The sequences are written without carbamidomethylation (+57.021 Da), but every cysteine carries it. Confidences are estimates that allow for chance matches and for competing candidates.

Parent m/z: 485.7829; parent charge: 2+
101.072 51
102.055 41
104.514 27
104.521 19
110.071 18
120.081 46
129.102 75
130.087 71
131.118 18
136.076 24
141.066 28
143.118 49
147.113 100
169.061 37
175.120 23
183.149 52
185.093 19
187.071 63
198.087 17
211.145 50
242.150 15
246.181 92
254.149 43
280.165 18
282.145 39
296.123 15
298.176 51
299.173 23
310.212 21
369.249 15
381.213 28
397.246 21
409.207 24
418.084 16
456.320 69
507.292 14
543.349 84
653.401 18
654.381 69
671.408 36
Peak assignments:
147.113: y1
246.181: y2
543.349: y5
129.102: y1-H2O
130.087: y1-NH3
456.320: y4
654.381: y6-NH3
187.071: b2
183.149: internal PI-CO
298.176: internal SPI
101.072: immonium Q
211.145: internal PI
102.055: a1
282.145: b3-H2O
169.061: b2-H2O
671.408: y6
299.173: internal GLQ
397.246: internal SPIV
310.212: internal PIV
185.093: internal SP
653.401: y6-H2O
280.165: internal SPI-H2O
242.150: internal LQ
Hits:
* EGLQSPIVK - 0.99
Formula: C43H75N11O14
Calculated mass: 969.5495 Da
Precursor error: +1.8 ppm
Intensity explained: 72%
Source protein: Aspartate--tRNA(Asp/Asn) ligase (aspS, Q7WR42)
Taxon: Bordetella bronchiseptica
Observed mass: 969.551 Da

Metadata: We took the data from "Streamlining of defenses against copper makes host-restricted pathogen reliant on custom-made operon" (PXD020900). The sample is from Bordetella bronchiseptica. The enzyme used for digestion was trypsin. Acquisition instrument: Q Exactive.